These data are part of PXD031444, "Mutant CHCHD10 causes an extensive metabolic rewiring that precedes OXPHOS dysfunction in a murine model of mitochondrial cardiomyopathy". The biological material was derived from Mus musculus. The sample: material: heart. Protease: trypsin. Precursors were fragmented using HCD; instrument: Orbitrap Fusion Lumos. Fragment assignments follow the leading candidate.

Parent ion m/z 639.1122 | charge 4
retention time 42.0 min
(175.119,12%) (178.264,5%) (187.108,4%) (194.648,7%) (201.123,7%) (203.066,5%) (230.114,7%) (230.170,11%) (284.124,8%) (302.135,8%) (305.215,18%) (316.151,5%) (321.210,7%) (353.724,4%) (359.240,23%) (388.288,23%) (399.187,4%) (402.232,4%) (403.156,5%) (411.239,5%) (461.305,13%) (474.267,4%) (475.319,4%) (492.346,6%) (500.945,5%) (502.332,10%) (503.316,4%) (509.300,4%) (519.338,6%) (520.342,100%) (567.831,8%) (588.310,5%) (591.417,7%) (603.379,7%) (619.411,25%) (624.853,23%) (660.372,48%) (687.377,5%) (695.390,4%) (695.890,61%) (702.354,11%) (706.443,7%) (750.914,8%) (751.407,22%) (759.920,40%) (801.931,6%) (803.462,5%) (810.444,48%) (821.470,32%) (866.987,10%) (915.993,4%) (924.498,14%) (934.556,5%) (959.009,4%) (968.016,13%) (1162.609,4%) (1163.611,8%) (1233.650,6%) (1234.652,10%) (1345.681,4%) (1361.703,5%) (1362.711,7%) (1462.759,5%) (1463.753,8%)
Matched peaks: 175.119 (y1 +R), 359.240 (y3 +AL), 474.267 (y4 +D), 588.310 (y5 +N), 702.354 (y6 +N), 567.831 (y7²⁺ +K(tmtpro)), 624.853 (y8²⁺ +N), 660.372 (y9²⁺ +A), 695.890 (y10²⁺ +A), 759.920 (y11²⁺ +Q), 810.444 (y12²⁺ +T), 866.987 (y13²⁺ +L), 924.498 (y14²⁺ +D), 968.016 (y15²⁺ +S), 520.342 (b2 +SK(tmtpro)), 619.411 (b3 +V), 706.443 (b4 +S), 353.724 (b4²⁺), 821.470 (b5 +D), 411.239 (b5²⁺), 934.556 (b6 +L), 687.377 (y10-NH3²⁺), 750.914 (y11-H2O²⁺), 751.407 (y11-NH3²⁺), 801.931 (y12-NH3²⁺), 915.993 (y14-NH3²⁺), 959.009 (y15-H2O²⁺), 502.332 (b2-H2O), 503.316 (b2-NH3), 803.462 (b5-H2O), 402.232 (b5-H2O²⁺), 509.300 (b7-H2O²⁺), 492.346 (a2), 591.417 (a3), 187.108 (int. VS), 203.066 (int. SD), 230.114 (int. TQ), 284.124 (int. VSD-H2O), 302.135 (int. VSD), 316.151 (int. SDL), 305.215 (whole tag)
Leading candidate: SK(tmtpro)VSDLTQAANK(tmtpro)NNDALR 0.99
Formula: C95[13C]14H187N29[15N]4O36; Bonds covered: 15 of 17; Protein's organism: Mus musculus; Observed mass: 2552.420 Da